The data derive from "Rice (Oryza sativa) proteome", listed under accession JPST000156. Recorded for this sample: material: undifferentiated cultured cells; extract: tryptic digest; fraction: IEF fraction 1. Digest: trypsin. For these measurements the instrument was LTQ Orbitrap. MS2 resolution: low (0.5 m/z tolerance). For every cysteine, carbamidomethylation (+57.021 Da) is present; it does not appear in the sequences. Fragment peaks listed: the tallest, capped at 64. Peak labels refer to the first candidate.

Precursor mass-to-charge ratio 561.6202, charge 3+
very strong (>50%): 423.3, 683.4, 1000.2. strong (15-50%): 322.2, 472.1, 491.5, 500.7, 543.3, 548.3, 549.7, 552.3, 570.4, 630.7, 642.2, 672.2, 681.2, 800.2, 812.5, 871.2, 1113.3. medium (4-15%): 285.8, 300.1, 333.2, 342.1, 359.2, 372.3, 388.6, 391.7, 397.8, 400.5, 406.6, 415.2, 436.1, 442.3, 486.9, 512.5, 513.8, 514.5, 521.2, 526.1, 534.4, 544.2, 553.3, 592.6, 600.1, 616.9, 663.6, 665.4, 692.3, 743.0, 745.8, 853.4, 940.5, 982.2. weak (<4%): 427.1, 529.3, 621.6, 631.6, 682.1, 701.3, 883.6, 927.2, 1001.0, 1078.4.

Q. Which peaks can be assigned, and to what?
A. 322.2 -> y2 +FR, 423.3 -> y3 +T, 570.4 -> y4 +F, 683.4 -> y5 +L, 342.1 -> y5++, 812.5 -> y6 +E, 406.6 -> y6++, 442.3 -> y7++ +A, 940.5 -> y8 +G, 521.2 -> y9++ +T, 692.3 -> y12++ +DVQ, 300.1 -> b2 +LW, 415.2 -> b3 +D, 642.2 -> b5 +VQ, 743.0 -> b6 +T, 800.2 -> b7 +G, 871.2 -> b8 +A, 436.1 -> b8++, 1000.2 -> b9 +E, 500.7 -> b9++, 1113.3 -> b10 +L, 630.7 -> b11++ +F, 681.2 -> b12++ +T, 391.7 -> b7-H2O++, 853.4 -> b8-H2O, 491.5 -> b9-H2O++, 548.3 -> b10-H2O++, 672.2 -> b12-H2O++, 745.8 -> b13-H2O++

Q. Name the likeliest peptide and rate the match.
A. LWDVQTGAELFTFR
Assignment confidence: 99%

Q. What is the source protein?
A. Eukaryotic translation initiation factor 3 subunit I (Os05g0256000, Q0DJM3), residues 78 to 91.

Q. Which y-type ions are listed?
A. y2, y3, y4, y5, y6, y7, y8, y9 and y12.